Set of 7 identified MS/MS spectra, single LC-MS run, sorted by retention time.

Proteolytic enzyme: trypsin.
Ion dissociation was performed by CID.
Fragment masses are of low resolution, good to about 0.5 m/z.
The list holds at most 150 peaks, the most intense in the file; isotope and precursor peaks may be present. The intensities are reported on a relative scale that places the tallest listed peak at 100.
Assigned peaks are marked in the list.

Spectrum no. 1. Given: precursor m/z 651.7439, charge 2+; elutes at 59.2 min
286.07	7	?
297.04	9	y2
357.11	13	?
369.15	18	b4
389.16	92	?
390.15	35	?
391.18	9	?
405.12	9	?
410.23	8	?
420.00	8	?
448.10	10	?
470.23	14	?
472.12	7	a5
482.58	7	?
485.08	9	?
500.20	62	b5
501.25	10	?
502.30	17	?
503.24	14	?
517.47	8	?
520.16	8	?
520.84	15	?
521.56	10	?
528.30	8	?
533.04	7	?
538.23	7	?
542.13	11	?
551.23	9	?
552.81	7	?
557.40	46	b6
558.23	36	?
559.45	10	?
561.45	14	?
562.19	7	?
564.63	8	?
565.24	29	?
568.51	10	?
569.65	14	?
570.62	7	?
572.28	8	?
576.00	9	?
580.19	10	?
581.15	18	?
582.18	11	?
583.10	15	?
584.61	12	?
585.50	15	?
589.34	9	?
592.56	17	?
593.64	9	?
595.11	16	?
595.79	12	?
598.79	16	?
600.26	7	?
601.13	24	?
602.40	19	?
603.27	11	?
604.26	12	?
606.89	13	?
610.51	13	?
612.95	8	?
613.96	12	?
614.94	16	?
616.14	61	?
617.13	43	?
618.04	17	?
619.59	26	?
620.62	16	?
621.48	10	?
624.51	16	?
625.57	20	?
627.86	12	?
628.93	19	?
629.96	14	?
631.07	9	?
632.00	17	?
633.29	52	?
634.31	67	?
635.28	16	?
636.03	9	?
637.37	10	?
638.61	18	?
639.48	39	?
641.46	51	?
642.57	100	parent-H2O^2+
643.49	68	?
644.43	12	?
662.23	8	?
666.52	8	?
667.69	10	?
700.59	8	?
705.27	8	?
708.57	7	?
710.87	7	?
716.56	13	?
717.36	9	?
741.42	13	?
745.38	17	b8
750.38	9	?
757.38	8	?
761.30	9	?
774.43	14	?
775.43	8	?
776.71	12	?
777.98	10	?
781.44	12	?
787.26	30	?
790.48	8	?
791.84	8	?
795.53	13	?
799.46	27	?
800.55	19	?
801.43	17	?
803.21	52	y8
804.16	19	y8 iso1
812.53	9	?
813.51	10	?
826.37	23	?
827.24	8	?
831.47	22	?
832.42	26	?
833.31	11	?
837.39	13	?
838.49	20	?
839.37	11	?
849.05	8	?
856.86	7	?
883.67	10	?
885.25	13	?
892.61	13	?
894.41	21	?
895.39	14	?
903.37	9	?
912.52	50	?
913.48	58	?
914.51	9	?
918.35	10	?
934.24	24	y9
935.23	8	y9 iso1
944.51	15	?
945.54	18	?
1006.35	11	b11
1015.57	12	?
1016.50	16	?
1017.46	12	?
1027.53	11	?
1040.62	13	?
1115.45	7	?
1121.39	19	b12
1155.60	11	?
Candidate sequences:
* EAPAMGGMGGM[Oxidation]DY (95%)

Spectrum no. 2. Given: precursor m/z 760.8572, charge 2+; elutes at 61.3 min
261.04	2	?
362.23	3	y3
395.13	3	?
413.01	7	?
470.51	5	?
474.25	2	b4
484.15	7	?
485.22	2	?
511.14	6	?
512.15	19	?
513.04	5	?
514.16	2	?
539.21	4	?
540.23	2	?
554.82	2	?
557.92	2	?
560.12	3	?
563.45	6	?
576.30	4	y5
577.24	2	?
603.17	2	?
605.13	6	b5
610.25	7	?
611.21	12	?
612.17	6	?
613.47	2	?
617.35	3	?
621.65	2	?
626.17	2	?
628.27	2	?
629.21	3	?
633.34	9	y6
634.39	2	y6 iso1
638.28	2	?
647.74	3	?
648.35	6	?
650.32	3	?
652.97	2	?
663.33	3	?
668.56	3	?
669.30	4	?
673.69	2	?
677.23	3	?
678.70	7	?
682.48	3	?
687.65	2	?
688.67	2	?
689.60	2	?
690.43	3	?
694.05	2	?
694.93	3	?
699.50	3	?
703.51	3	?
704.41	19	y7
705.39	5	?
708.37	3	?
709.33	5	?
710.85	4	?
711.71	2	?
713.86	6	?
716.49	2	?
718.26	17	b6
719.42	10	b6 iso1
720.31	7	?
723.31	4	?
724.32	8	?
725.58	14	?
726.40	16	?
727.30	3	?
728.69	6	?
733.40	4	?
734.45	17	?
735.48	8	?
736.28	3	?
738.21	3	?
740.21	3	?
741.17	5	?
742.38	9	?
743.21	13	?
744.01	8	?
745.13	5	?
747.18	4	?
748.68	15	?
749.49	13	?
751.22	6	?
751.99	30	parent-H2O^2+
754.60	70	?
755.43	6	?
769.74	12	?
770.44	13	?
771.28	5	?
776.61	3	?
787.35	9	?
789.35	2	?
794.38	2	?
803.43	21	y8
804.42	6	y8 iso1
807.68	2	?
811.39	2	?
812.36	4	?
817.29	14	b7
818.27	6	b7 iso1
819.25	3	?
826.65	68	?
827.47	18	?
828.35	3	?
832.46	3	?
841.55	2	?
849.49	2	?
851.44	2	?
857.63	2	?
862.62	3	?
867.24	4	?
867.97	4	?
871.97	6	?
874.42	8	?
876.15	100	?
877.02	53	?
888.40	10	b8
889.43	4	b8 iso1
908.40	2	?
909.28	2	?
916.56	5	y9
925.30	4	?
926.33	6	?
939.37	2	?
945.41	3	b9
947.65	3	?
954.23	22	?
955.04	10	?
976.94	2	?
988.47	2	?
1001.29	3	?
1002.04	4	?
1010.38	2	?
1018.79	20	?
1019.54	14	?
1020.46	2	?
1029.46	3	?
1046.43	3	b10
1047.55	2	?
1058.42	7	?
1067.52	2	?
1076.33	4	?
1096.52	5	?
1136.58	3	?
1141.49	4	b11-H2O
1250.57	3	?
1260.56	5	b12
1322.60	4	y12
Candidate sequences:
* [Gln->pyro-Glu]-QSDC[Carbamidomethyl]MIVAGTLTNK (90%)

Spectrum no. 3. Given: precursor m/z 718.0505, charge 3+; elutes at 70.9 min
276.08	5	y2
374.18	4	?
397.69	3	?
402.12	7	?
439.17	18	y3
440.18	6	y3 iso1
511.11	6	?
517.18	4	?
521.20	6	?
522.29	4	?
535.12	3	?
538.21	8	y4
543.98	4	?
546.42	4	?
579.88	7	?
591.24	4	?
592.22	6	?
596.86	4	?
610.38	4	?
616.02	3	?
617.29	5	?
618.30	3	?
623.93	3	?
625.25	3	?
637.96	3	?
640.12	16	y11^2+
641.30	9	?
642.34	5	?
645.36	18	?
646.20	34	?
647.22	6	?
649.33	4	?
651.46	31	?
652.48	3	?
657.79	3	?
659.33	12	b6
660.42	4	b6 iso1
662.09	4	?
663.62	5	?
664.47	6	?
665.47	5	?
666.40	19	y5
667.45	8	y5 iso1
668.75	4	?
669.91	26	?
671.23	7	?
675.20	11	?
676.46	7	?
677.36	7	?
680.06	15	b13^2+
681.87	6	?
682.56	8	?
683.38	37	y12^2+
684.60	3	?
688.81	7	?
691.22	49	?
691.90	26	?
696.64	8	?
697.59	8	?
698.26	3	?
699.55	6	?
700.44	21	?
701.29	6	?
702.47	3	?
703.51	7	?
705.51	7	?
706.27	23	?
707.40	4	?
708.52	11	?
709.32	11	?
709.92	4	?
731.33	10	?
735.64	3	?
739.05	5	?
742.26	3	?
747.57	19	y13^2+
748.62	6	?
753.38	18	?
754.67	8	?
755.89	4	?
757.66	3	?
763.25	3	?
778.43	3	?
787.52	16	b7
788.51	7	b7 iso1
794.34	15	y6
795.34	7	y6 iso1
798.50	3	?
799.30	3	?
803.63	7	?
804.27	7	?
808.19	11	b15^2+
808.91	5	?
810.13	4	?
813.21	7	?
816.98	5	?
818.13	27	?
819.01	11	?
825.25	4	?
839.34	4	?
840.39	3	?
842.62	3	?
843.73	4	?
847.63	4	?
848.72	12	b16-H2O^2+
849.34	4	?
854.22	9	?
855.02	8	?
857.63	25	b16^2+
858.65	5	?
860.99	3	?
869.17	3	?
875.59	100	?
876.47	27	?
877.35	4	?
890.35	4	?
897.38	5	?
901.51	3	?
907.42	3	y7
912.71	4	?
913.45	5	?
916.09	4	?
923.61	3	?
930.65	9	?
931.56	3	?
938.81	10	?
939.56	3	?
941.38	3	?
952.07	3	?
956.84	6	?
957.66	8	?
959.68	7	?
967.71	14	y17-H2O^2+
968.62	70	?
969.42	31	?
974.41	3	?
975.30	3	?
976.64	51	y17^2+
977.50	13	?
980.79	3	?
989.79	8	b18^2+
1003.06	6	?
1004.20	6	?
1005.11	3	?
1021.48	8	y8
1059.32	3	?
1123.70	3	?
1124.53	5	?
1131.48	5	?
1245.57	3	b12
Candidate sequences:
* VTPTFLQSSGLNLQQVYTR (99%)

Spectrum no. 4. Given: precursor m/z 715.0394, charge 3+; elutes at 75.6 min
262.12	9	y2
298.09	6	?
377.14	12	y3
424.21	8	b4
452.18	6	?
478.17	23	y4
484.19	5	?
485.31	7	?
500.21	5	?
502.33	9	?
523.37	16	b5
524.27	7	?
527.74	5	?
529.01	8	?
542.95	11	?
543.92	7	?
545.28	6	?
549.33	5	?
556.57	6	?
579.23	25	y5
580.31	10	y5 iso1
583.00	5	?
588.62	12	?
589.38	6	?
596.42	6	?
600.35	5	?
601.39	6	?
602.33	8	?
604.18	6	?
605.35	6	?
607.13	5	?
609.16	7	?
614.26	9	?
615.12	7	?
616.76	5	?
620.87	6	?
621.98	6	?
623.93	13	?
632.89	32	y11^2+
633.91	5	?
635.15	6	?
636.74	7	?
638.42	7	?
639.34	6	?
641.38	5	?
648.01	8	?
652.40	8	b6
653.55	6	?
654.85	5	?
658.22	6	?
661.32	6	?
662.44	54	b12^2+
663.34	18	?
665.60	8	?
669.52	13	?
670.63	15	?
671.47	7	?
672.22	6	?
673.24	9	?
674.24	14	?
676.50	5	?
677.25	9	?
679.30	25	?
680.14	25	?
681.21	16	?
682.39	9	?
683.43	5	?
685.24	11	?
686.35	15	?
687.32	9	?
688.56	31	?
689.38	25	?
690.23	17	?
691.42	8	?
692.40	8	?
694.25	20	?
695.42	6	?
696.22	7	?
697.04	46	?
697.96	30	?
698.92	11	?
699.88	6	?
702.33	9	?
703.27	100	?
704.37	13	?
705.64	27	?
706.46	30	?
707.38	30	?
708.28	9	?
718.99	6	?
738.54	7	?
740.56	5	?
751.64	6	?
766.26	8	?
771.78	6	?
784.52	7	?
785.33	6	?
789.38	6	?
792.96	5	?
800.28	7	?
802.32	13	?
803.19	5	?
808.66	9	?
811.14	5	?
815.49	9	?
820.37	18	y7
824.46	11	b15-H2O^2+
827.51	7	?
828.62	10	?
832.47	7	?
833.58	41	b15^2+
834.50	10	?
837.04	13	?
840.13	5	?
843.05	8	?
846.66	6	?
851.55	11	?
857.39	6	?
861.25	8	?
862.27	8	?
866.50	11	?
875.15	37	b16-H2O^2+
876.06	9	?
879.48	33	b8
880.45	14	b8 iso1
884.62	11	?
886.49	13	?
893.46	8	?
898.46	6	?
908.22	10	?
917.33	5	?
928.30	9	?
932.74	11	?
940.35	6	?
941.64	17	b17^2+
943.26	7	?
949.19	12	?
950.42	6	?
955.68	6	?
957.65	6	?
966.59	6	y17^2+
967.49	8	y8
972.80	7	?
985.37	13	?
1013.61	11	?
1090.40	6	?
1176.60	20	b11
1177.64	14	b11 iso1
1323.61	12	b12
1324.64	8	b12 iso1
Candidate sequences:
* NPVLVENLPAEFIQTTDSR (99%)

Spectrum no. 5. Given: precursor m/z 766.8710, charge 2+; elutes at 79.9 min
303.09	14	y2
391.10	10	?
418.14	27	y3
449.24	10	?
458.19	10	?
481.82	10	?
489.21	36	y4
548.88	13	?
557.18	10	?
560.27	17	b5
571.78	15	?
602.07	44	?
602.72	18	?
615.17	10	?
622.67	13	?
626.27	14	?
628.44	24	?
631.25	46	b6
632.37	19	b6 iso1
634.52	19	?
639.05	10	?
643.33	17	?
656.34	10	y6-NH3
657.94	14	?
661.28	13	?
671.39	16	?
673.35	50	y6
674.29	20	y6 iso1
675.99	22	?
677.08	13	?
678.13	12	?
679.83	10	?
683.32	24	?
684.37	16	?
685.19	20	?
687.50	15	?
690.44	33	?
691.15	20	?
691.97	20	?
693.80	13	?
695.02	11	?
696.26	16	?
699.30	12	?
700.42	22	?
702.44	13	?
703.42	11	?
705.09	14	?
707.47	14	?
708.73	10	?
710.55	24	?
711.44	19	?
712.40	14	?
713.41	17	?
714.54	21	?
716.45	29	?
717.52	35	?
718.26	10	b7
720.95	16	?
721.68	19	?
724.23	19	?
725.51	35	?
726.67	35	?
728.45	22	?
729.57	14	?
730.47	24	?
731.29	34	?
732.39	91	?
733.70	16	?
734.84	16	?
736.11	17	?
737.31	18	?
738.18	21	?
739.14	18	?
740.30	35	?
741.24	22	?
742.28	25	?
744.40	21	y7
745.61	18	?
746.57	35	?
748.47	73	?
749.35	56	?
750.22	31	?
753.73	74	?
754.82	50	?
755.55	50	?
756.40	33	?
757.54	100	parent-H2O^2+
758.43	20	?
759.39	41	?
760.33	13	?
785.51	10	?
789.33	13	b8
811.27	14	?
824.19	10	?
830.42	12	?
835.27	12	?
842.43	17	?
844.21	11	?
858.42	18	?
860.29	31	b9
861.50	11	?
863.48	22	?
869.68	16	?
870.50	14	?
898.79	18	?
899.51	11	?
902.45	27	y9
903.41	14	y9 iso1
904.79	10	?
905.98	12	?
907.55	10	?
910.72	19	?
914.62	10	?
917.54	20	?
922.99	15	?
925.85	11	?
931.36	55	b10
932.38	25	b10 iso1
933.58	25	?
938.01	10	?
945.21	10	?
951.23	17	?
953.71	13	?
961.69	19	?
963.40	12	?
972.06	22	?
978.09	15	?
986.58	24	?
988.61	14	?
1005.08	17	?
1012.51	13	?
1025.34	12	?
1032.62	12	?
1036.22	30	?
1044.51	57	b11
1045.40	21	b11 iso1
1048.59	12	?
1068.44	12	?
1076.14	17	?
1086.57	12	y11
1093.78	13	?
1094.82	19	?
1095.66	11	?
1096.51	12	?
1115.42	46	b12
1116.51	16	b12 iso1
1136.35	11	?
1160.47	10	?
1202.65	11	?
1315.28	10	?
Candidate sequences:
* [Acetyl]-MDSALASAAAIADQR (99%)

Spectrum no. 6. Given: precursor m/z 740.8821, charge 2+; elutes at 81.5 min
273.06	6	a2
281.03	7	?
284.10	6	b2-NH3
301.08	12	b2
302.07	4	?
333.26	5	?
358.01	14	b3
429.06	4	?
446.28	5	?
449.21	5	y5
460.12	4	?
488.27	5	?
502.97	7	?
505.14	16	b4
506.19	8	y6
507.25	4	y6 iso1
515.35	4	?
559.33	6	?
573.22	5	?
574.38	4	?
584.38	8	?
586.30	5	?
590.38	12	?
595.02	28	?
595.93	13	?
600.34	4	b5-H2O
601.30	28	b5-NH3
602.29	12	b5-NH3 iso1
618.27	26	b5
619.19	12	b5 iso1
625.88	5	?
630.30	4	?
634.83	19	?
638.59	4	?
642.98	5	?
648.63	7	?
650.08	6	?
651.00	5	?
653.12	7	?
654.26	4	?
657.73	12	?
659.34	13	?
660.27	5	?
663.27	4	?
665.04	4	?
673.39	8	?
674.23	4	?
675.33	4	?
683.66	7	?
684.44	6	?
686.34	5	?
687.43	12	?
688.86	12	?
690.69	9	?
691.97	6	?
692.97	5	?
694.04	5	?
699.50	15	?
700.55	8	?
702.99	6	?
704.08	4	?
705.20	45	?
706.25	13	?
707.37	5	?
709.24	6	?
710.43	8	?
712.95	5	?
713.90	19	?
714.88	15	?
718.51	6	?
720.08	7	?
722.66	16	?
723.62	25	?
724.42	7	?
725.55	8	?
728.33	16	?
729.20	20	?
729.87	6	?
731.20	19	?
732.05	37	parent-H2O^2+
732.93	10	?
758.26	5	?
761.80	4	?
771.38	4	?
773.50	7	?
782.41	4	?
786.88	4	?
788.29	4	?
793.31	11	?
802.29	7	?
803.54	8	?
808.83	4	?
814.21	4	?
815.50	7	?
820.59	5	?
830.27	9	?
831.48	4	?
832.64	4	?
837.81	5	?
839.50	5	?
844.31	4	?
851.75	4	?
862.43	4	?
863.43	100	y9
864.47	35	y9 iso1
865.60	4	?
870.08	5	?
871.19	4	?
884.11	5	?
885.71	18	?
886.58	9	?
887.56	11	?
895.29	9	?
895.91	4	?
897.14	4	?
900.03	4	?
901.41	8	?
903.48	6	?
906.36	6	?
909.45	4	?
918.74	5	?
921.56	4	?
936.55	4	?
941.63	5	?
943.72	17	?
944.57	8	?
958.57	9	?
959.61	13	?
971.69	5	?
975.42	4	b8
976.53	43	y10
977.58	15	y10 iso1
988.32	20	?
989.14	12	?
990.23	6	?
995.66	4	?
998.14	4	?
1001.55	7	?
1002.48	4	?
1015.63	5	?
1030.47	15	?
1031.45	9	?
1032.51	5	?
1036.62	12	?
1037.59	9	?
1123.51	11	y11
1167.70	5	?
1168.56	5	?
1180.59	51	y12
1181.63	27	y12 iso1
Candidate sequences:
* NWGFLPLFGGGSTK (99%)

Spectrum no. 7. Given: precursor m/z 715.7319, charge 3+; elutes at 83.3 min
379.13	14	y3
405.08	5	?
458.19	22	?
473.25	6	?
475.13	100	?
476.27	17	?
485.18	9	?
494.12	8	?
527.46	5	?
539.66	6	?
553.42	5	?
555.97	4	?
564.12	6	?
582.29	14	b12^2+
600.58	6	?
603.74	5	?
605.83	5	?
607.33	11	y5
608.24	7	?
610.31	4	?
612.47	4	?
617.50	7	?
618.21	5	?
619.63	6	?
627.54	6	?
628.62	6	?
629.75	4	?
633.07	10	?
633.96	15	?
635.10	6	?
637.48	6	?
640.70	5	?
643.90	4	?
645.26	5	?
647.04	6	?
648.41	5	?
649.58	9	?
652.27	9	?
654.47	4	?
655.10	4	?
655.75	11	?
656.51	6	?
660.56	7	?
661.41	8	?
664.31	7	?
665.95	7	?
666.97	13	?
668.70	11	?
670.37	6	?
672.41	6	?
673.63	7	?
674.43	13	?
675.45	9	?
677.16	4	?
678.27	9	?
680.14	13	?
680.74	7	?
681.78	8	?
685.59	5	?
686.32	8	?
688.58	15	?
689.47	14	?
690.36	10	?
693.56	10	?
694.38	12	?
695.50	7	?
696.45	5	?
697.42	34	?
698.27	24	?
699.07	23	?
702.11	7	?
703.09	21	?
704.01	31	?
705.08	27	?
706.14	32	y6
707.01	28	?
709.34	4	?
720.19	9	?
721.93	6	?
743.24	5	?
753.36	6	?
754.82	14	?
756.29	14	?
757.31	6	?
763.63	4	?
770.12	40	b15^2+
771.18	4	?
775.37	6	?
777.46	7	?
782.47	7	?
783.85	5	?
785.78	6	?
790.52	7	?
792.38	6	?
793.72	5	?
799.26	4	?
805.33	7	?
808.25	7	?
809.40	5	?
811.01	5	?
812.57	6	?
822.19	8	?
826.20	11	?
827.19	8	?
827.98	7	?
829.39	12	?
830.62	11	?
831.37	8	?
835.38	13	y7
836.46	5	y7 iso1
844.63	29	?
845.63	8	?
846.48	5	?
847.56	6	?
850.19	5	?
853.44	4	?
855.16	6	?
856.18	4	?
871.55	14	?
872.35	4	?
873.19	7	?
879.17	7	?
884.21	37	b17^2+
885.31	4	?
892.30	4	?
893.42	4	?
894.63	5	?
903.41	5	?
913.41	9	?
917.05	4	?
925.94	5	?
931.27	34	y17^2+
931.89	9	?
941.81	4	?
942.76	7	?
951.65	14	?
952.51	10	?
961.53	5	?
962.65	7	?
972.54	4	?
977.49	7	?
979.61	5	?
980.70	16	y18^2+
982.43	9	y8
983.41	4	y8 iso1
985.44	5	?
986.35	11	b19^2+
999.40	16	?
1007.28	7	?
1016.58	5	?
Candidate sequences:
* NAVGLVRPVSVAFEVIDGFR (99%)